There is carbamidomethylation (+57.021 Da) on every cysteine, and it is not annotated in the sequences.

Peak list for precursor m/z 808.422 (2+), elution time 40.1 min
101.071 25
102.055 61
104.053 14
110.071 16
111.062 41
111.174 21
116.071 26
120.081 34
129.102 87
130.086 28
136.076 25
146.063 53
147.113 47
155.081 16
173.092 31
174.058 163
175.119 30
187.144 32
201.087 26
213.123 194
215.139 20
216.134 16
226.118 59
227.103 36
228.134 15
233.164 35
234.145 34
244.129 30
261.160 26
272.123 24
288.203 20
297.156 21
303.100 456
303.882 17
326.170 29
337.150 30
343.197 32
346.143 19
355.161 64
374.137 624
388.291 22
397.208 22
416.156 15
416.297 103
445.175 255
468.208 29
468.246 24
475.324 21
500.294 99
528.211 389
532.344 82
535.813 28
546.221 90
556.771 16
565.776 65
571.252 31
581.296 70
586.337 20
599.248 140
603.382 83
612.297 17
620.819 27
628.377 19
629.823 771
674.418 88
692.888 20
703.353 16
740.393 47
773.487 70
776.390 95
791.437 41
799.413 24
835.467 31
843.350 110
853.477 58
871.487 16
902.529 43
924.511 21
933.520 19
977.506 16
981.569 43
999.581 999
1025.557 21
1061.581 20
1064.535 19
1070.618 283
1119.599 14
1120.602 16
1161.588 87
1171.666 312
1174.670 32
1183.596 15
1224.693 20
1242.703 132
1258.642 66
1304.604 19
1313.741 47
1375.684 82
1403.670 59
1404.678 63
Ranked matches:
- [+42.0106]-MEAATAPEVAAGSKLK, firm, 99%
Mods: acetylation on the N-terminus
Theoretical neutral mass: 1614.8287 Da
Bond coverage: 14 of 15
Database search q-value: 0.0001
Taxon: Homo sapiens
Observed mass: 1614.829 Da
Fragment assignments: y1+ at 147.113; y3+ at 388.291; y4+ at 475.324; y5+ at 532.344; y6+ at 603.382; y7+ at 674.418; y8+ at 773.487; y9+ at 902.529; y10+ at 999.581; y10++ at 500.294; y11+ at 1070.618; y11++ at 535.813; y12+ at 1171.666; y12++ at 586.337; y13+ at 1242.703; y14+ at 1313.741; b1+ at 174.058; b2+ at 303.100; b3+ at 374.137; b4+ at 445.175; b5+ at 546.221; b8+ at 843.350; y1-H2O+ at 129.102; y1-NH3+ at 130.086; y10-H2O+ at 981.569; y13-H2O+ at 1224.693; b5-H2O+ at 528.211; b6-H2O+ at 599.248; a1+ at 146.063; a3+ at 346.143; precursor-H2O++ at 799.413; internal-AT-H2O at 155.081; internal-AT at 173.092; internal-EA at 201.087; internal-SK at 216.134; internal-AAT-H2O at 226.118; internal-PE at 227.103; internal-AAT at 244.129; internal-EAA at 272.123; internal-PEV at 326.170; internal-APEV at 397.208; internal-PEVAA at 468.246; immonium E at 102.055; immonium M at 104.053

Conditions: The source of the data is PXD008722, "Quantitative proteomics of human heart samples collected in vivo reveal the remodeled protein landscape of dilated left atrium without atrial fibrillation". This one is from Homo sapiens. Recorded for this sample: material: right atrium biopsy; clinical group: mitral valve regurgitation; fraction: 4. Digestion enzyme: trypsin. The mass spectrometer used was Q Exactive, with HCD as the fragmentation method.